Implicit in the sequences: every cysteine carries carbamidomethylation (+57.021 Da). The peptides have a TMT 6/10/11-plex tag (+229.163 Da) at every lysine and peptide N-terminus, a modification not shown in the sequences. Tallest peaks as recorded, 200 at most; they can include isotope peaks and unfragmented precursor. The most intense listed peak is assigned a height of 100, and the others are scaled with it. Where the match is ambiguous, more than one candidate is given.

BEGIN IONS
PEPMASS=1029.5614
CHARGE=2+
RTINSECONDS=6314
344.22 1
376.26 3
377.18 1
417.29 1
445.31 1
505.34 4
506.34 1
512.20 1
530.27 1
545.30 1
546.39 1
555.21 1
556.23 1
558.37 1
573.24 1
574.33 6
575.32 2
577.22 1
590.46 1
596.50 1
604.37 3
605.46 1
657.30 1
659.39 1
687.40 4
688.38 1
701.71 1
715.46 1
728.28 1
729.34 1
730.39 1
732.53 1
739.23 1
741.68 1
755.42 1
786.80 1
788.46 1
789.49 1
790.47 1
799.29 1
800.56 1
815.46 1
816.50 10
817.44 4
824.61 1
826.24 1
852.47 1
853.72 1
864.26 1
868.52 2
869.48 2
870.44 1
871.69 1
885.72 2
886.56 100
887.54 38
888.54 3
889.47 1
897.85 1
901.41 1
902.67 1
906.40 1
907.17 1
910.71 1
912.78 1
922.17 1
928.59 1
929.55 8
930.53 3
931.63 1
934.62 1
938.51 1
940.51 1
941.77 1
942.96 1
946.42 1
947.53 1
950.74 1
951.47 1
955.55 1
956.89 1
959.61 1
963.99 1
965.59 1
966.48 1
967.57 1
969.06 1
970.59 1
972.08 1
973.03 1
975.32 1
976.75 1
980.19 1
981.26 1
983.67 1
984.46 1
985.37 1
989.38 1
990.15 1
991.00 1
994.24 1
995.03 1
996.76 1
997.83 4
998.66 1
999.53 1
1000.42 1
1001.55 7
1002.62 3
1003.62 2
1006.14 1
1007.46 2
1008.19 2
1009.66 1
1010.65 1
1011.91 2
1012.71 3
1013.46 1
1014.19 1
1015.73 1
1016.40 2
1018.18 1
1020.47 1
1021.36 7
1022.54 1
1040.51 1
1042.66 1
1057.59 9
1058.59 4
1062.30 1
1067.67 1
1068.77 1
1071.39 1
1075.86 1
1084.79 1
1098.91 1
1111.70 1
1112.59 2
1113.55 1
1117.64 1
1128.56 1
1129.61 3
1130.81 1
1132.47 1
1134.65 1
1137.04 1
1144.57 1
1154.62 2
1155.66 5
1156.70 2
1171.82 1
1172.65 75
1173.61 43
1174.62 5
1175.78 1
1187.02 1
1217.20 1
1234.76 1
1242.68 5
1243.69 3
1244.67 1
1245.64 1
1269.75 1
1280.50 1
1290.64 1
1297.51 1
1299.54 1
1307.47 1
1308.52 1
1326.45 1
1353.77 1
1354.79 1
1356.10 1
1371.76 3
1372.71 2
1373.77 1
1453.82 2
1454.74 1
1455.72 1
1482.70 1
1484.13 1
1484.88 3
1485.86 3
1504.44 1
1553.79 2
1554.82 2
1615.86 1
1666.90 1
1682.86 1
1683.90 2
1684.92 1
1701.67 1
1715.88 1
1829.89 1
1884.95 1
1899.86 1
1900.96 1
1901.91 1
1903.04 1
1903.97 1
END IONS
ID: NTELELQDPGQVEK
Reliability: firm
Other candidates: none in contention
Mods: only the fixed ones; Molecular formula: C83[13C]8H150N20[15N]2O31; Monoisotopic mass: 2057.1046 Da; Precursor mass error: +1.7 ppm; Share of listed intensity explained: 72%; Backbone bonds with an ion: 9 of 13; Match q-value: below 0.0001; Organism: Homo sapiens
Matched peaks:
mz,ion
376.26,y1
377.18,y1 iso1
505.34,y2
506.34,y2 iso1
574.33,b3
575.32,b3 iso1
604.37,y3
605.46,y3 iso1
687.40,b4
688.38,b4 iso1
816.50,b5
817.44,b5 iso1
869.48,y6-17
870.44,y6-17 iso1
886.56,y6
887.54,y6 iso1
929.55,b6
930.53,b6 iso1
1001.55,y7
1002.62,y7 iso1
1057.59,b7
1058.59,b7 iso1
1129.61,y8
1130.81,y8 iso1
1154.62,b8-18
1155.66,b8-17
1156.70,b8-17 iso1
1172.65,b8
1173.61,b8 iso1
1242.68,y9
1243.69,y9 iso1
1371.76,y10
1372.71,y10 iso1
1484.88,y11
1485.86,y11 iso1

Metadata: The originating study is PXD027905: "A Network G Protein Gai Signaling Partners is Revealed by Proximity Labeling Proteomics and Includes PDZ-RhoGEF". This sample is of Homo sapiens origin. Proteolytic enzyme: trypsin. Spectra from Orbitrap Fusion, fragmentation method CID. MS2 resolution: low (0.5 m/z tolerance).